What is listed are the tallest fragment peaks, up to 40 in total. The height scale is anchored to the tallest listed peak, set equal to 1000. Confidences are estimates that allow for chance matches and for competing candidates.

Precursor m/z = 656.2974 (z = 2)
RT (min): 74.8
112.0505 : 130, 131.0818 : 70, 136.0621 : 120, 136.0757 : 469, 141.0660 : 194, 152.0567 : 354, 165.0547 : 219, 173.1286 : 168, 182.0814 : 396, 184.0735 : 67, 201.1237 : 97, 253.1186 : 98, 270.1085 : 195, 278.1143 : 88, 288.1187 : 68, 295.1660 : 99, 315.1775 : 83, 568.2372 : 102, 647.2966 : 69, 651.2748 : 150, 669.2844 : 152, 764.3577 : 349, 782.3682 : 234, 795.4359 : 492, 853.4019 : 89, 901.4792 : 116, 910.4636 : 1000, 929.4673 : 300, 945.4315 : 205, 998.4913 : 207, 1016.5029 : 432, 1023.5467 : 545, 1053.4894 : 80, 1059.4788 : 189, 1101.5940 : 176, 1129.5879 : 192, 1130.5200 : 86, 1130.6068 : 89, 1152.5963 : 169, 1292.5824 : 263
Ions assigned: imm. Y (136.0757), y1 (182.0814), y2 (253.1186), b5 (568.2372), p-H2O(2+) (647.2966), b6-H2O (651.2748), b6 (669.2844), b7-H2O (764.3577), b7 (782.3682), b8 (945.4315), b9 (1059.4788), b10 (1130.5200)
Candidate sequences:
  DSDHLTIYNAY: 99%
Modifications: none | Error: +1.8 ppm | Share of listed intensity explained: 29% | Protein match: ATP-dependent RNA helicase DHX29 (DHX29, Q7Z478) | Protein positions: 1132-1142 | Precursor neutral mass: 1310.580 Da | Stretches of unproven order: D1-L5
Probable co-eluting peptide: GTEIDGRSISLY, 2+, precursor 655.83. Ions: b3 (288.1187), y2 (295.1660), y7 (795.4359), y8 (910.4636), b9 (929.4673), b10 (1016.5029), y9 (1023.5467), b11 (1129.5879), y10 (1152.5963)

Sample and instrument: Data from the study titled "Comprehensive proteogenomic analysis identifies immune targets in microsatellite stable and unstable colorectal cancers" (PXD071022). Source species: Homo sapiens. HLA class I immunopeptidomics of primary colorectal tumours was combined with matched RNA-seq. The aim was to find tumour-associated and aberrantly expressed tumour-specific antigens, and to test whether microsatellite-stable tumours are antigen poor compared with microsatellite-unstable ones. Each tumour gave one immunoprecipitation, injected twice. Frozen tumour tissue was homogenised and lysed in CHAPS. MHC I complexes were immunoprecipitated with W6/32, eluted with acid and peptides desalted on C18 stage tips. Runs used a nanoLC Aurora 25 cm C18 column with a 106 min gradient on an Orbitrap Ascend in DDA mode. Conditions of this sample: material: primary tumor tissue (rectum); clinical group: rectum adenocarcinoma; extract: HLA class I peptides (W6/32 immunoprecipitation). Peptides analyzed as is, no protease digest. Instrument for these spectra: Orbitrap Ascend.